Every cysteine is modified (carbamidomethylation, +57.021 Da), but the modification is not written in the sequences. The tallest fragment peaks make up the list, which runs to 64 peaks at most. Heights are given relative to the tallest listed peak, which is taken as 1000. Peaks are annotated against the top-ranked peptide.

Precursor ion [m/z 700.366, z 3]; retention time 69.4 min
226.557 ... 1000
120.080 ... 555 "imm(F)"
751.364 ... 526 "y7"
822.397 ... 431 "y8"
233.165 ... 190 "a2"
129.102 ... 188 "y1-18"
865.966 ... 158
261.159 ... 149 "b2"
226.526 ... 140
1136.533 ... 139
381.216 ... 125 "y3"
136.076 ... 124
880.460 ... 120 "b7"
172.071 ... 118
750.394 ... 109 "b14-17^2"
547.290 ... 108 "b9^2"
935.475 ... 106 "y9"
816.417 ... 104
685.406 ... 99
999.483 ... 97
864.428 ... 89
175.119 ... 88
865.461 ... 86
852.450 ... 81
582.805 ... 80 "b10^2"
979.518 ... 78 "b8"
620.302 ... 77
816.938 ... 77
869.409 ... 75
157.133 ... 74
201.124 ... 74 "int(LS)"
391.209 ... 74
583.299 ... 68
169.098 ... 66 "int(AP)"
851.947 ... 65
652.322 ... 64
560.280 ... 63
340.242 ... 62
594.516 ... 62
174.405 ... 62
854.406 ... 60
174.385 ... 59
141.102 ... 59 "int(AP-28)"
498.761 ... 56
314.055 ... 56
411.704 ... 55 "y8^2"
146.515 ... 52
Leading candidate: FLSKEQFVNAIAPASDFSK (probable)
Mods: none | Molecular formula: C97H147N23O29 | Calculated monoisotopic mass: 2098.0735 Da | Intensity explained: 47% | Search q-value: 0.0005 | Source protein: Mitochondrial aspartate-glutamate transporter AGC1 (FOMPIDRAFT_1022455, S8FQH4) | Residues: 67-85 | Residues the ladder does not order: F1-L2, S3-F7, P13-D16, F17-K19

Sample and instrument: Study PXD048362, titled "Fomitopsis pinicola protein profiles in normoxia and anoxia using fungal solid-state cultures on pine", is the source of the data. The sample is from Fomitopsis pinicola. Shotgun proteomics compared the brown-rot fungus Fomitopsis pinicola grown in solid-state culture on pine wood under normoxia (air) and anoxia (nitrogen). The aim was to characterise the molecular changes, including wood-degrading enzymes, induced by each atmosphere. Enzyme used for proteolysis: trypsin. Instrument of acquisition: Orbitrap Exploris 480.